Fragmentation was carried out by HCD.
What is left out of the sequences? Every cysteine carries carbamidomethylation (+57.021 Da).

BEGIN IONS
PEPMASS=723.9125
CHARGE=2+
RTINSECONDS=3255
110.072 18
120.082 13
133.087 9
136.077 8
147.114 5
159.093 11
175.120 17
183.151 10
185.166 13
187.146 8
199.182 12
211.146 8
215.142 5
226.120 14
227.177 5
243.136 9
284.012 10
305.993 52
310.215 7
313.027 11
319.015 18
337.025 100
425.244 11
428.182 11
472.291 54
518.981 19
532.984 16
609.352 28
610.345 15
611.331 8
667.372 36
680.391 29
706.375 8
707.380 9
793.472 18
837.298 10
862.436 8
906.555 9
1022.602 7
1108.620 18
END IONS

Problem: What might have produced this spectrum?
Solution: LPQSDLLAHPSIR
Posterior probability: 99%
Other contenders: none

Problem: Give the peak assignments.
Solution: 175.120 -> y1, 472.291 -> y4, 609.352 -> y5, 680.391 -> y6, 793.472 -> y7, 906.555 -> y8, 1108.620 -> y10, 667.372 -> y12^2+, 211.146 -> b2, 183.151 -> a2, 428.182 -> PQSD internal, 110.072 -> imm. H

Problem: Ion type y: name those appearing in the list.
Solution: y1, y4, y5, y6, y7, y8, y10 and y12.